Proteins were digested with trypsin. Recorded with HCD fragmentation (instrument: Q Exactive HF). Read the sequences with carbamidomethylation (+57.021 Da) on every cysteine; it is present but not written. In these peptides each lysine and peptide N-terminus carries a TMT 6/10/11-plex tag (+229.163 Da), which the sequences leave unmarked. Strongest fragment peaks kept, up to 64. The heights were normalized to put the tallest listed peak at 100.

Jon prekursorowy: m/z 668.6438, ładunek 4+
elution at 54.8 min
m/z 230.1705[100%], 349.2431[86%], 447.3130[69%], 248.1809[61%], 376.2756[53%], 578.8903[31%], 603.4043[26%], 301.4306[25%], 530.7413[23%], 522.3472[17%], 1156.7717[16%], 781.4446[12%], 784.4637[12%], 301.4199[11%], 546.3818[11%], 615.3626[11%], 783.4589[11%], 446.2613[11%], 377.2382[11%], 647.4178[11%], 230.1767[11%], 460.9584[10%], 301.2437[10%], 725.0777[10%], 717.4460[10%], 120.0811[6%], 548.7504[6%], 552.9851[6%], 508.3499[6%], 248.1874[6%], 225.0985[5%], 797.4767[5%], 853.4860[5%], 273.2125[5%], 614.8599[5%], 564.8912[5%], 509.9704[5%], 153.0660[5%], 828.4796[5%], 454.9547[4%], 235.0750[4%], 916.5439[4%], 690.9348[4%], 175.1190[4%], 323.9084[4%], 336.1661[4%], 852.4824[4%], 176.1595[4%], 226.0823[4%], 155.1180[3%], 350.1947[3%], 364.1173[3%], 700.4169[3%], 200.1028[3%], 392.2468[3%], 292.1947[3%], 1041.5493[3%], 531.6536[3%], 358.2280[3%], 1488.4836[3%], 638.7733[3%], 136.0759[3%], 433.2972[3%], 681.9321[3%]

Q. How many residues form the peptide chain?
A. 18 amino acid residues.

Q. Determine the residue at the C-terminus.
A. K, lysine.

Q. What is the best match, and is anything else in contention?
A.
1. KLETLLHSM[Oxidation]EVAQNGVAK: 0.99

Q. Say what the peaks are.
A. 376.2756 y_1+, 447.3130 y_2+, 546.3818 y_3+, 603.4043 y_4+, 717.4460 y_5+, 916.5439 y_7+, 522.3472 b_5++, 1156.7717 b_6+, 578.8903 b_6++, 647.4178 b_7++, 690.9348 b_8++, 460.9584 b_8+++, 509.9704 b_9+++, 552.9851 b_10+++, 700.4169 y_5-NH3+, 828.4796 y_6-NH3+, 681.9321 b_8-H2O++, 364.1173 internal SM[Oxidation]E, 230.1705 tag ion

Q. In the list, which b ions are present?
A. b5, b6, b7, b8, b9 and b10.

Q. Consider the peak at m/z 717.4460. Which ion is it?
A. The annotation at m/z 717.4460 is y_5+, which stands for the last 5 residues (NGVAK), charge 1+.